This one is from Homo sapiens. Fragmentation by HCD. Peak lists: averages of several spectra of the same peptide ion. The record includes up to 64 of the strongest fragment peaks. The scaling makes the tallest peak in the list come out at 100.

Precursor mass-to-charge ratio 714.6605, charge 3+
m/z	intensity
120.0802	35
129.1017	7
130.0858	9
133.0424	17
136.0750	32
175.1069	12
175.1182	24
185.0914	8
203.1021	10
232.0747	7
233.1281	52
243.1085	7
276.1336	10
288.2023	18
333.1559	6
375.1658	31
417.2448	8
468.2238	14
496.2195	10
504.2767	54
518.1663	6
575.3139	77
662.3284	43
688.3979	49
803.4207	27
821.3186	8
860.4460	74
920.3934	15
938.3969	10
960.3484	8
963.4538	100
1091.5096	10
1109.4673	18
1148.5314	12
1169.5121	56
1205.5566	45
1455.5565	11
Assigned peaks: 175.1182 is y1, 288.2023 is y2, 417.2448 is y3, 504.2767 is y4, 575.3139 is y5, 688.3979 is y6, 803.4207 is y7, 860.4460 is y8, 1091.5096 is y10, 1148.5314 is y11, 1205.5566 is y12, 276.1336 is b3, 496.2195 is b5, 920.3934 is b11-NH3, 468.2238 is a5, 232.0747 is AC(cam) internal, 243.1085 is GGGA internal, 120.0802 is Imm-F, 133.0424 is Imm-C(cam), 136.0750 is Imm-Y
Putative peptide: AFGYGNGGGVGGGAC(cam)GDLASEIR
Certainty: 98%
Mods: carbamidomethylation on C15; Molecular formula: C89H136N28O32S; Calculated mass: 2140.9596 Da; Matched intensity: 58%; Protein match: V-set and immunoglobulin domain-containing protein 8 (VSIG8, P0DPA2); Residues: 302-324; Taxon: Homo sapiens